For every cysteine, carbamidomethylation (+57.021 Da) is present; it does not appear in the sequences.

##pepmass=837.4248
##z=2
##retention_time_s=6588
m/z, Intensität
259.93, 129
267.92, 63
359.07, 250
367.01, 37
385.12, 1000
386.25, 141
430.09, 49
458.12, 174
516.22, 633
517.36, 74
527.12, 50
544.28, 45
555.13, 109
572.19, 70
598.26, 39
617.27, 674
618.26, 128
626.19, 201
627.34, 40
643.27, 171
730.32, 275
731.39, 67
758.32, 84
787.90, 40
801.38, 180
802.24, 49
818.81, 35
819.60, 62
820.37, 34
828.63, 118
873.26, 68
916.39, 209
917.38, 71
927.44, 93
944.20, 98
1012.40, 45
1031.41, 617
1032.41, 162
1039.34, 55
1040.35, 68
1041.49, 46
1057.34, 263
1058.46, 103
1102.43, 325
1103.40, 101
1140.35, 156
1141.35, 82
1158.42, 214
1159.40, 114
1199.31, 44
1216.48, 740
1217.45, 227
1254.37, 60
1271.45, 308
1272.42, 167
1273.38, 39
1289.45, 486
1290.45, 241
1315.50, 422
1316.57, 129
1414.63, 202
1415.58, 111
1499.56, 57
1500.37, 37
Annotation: 259.93 [b2], 359.07 [b3], 385.12 [y3], 386.25 [y3 13C], 430.09 [a4], 458.12 [b4], 516.22 [y4], 517.36 [y4 13C], 544.28 [a5], 555.13 [b5-NH3], 572.19 [b5], 617.27 [y5], 618.26 [y5 13C], 626.19 [b6-NH3], 627.34 [b6-NH3 13C], 643.27 [b6], 730.32 [y6], 731.39 [y6 13C], 758.32 [b7], 787.90 [y14^2], 801.38 [y7], 802.24 [y7 13C], 828.63 [precursor-H2O^2], 873.26 [b8], 916.39 [y8], 917.38 [y8 13C], 944.20 [b9], 1031.41 [y9], 1032.41 [y9 13C], 1039.34 [b10-H2O], 1040.35 [b10-NH3], 1041.49 [b10-NH3 13C], 1057.34 [b10], 1058.46 [b10 13C], 1102.43 [y10], 1103.40 [y10 13C], 1140.35 [b11-H2O], 1141.35 [b11-H2O 13C], 1158.42 [b11], 1159.40 [b11 13C], 1216.48 [y11], 1217.45 [y11 13C], 1271.45 [b12-H2O], 1289.45 [b12], 1290.45 [b12 13C], 1315.50 [y12], 1316.57 [y12 13C], 1414.63 [y13], 1415.58 [y13 13C], 1499.56 [b14], 1500.37 [b14 13C]
Peptide: VCVVNADDALTMPIR
Probability correct: 99%
PTMs: only the fixed ones
Calculated monoisotopic mass: 1672.8277 Da
Cleavages seen: 13 of 14
Protein match: UDP-N-acetylmuramoylalanine--D-glutamate ligase (murD, Q8X9Y9)
Measured neutral mass: 1672.835 Da

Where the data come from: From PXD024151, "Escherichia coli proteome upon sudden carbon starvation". Organism(s): Escherichia coli. Conditions of this sample: material: cells. Enzyme used for proteolysis: trypsin. For these measurements the instrument was LTQ Orbitrap Elite and fragmentation was done by CID. Fragment m/z values are accurate only to about 0.5.